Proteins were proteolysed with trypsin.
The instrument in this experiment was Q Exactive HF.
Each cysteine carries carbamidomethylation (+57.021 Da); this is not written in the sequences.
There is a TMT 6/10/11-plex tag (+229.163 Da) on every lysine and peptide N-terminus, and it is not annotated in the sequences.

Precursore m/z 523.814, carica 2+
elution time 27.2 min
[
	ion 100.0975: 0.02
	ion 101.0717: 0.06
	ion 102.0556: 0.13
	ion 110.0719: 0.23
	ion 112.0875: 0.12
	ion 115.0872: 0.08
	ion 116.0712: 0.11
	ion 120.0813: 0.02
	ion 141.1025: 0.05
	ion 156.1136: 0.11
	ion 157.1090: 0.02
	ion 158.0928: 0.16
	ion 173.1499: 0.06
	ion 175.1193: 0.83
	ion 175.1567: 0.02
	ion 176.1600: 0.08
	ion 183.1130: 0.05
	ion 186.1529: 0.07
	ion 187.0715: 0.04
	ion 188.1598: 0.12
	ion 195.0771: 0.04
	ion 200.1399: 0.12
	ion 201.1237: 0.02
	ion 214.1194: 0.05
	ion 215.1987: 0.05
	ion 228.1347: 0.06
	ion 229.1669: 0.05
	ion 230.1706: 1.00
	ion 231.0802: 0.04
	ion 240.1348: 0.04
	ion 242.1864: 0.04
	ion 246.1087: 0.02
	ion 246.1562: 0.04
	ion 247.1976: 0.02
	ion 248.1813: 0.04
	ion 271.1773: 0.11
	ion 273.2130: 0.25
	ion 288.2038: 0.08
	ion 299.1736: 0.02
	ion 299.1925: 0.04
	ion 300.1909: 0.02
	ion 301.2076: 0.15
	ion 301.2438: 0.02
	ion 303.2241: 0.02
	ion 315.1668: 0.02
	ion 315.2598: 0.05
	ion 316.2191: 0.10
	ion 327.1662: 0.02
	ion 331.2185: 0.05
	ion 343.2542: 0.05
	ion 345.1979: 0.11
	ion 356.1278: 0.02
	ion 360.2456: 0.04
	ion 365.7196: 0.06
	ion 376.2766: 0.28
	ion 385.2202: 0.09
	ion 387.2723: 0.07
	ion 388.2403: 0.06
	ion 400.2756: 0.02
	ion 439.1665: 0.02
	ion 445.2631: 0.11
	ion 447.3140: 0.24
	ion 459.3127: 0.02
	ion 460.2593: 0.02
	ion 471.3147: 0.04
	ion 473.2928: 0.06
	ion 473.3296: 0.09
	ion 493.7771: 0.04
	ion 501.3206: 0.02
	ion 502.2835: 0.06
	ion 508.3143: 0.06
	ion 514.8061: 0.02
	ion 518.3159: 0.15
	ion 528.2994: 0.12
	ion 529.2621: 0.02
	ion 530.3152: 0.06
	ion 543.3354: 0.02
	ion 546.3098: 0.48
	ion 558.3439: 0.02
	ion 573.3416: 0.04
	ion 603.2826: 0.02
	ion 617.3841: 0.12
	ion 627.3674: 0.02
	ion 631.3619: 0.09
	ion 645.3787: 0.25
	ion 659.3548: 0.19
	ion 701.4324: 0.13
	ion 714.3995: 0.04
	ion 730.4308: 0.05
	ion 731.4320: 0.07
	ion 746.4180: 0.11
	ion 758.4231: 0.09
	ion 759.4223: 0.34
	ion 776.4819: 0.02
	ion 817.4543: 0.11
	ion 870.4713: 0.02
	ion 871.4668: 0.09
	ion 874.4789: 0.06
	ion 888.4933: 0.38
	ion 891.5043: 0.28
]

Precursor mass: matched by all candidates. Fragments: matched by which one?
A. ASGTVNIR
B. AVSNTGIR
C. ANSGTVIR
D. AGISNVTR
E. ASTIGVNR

A (ASGTVNIR).

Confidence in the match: 0.99
Peaks accounted for:
112.0875,imm R-NH3
157.1090,y1-H2O
158.0928,y1-NH3
175.1193,y1
230.1706,tag ion
246.1087,int SGT
271.1773,y2-NH3
273.2130,a1
288.2038,y2
301.2076,b1
315.1668,int TVN
360.2456,a2
385.2202,y3-NH3
388.2403,b2
445.2631,b3
501.3206,y4
514.8061,precursor-H2O++
518.3159,a4
528.2994,b4-H2O
546.3098,b4
617.3841,a5
627.3674,b5-H2O
645.3787,b5
731.4320,a6
746.4180,y7
759.4223,b6